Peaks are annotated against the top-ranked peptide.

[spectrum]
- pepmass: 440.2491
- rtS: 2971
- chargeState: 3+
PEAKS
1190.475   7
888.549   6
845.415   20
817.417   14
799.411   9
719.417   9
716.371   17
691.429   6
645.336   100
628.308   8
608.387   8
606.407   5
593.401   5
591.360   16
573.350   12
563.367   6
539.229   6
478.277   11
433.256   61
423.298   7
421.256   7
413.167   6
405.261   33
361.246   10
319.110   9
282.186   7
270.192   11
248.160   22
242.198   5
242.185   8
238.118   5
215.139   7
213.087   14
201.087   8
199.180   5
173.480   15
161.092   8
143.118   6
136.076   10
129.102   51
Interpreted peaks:
248.160,y2 +KT
361.246,y3 +I
270.192,b2 +RL
433.256,b3 +Y
645.336,b5 +PD
716.371,b6 +A
845.415,b7 +E
628.308,b5-NH3
242.198,a2
405.261,a3
817.417,a7
201.087,internal AE
213.087,internal PD
242.185,internal IK
413.167,internal PDAE
136.076,Y immonium
Candidates:
1. RLYPDAEIIKT (firm)
Modified residues: none | Monoisotopic mass: 1317.7293 Da | Error: -2.9 ppm | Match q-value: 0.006 | Source protein: Histone-lysine N-methyltransferase NSD3 (NSD3, Q9BZ95) | Protein positions: 1142-1152 | Neutral mass: 1317.725 Da

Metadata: Species of origin: Homo sapiens. There was no protease digestion in this experiment. Note that the instrument was Orbitrap Fusion.